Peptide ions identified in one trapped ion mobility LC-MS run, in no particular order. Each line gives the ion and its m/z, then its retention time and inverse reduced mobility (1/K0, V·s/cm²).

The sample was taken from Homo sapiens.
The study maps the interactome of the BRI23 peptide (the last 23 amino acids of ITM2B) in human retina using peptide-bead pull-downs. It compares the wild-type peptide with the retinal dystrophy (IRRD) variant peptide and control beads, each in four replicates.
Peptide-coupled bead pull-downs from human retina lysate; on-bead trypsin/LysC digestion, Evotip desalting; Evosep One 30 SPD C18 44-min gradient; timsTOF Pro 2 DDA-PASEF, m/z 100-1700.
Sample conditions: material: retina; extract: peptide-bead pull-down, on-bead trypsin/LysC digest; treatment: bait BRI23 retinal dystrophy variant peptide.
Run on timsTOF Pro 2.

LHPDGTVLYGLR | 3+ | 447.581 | 25.8 min | 0.795
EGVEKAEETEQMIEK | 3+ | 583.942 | 16.0 min | 0.838
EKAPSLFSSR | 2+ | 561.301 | 16.3 min | 0.903
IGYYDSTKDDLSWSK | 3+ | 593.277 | 24.6 min | 0.852
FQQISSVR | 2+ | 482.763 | 13.3 min | 0.840
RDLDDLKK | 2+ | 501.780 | 7.4 min | 0.835
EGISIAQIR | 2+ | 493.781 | 24.7 min | 0.843
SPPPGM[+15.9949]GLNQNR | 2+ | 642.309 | 8.6 min | 0.910
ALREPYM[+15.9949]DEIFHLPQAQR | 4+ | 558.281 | 35.0 min | 0.865
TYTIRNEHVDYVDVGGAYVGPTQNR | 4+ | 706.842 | 25.6 min | 0.979
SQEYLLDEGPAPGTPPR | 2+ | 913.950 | 25.8 min | 1.107
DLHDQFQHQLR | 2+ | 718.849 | 15.9 min | 1.017
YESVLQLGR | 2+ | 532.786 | 25.5 min | 0.873
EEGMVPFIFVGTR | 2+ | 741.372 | 41.6 min | 0.993
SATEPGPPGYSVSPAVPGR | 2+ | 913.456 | 22.1 min | 1.110
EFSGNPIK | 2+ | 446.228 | 13.1 min | 0.782
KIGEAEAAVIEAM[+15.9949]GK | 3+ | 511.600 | 31.3 min | 0.835
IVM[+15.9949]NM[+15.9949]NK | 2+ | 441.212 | 12.4 min | 0.767
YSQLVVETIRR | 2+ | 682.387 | 21.2 min | 1.021